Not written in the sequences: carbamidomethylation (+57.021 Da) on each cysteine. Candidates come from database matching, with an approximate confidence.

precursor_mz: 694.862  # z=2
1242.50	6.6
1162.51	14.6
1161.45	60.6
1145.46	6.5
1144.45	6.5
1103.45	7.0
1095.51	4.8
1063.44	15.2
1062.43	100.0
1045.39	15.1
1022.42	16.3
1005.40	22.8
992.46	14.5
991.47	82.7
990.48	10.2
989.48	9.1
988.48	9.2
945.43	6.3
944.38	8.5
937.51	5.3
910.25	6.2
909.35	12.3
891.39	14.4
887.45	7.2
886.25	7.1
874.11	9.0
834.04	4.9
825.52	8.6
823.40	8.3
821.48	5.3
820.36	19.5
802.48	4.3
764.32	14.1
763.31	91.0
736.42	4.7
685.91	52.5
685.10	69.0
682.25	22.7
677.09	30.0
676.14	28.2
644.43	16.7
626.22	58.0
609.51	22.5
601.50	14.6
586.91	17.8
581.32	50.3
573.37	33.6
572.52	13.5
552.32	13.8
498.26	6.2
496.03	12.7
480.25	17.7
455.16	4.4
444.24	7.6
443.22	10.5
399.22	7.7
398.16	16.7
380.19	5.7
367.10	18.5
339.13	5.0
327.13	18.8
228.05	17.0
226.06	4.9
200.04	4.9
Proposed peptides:
  RAATLYSQYTSK 95%
PTMs: none | Share of listed intensity explained: 31% | Bond coverage: 5 of 11 | Protein match: Myotubularin-related protein 13 (SBF2, Q86WG5) | Organism: Homo sapiens | Precursor neutral mass: 1387.709 Da | Order taken from the database: R1-A2, A3-Y6, Y9-S11
Interpreted peaks:
m/z 763.31: b7
m/z 1161.45: y10
m/z 626.22: y5
m/z 581.32: y10²⁺
m/z 676.14: b6
m/z 480.25: y4-H2O
m/z 228.05: b2
m/z 1162.51: y10 iso1
m/z 891.39: b8
m/z 764.32: b7 iso1
m/z 1242.50: b11
m/z 1144.45: y10-NH3
m/z 498.26: y4
m/z 200.04: a2

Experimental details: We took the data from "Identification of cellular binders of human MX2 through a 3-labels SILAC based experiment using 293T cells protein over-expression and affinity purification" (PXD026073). Source organism: Homo sapiens. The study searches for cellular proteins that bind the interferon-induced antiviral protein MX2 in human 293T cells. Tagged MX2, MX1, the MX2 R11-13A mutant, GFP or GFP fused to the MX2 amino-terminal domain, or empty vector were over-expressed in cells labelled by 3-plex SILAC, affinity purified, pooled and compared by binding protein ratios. SILAC-labelled 293T cells transfected with tagged constructs; streptavidin affinity purification; pooled samples on SDS-PAGE, in-gel trypsin digestion; nanoLC C18 reversed phase, Orbitrap Velos Pro, data-dependent Top20 CID. Recorded for this sample: strain: 293T; material: cell lysate; extract: streptavidin affinity purification. enzyme=trypsin. Data acquired on LTQ Orbitrap Velos. The fragment scans are low resolution (about ±0.5 m/z).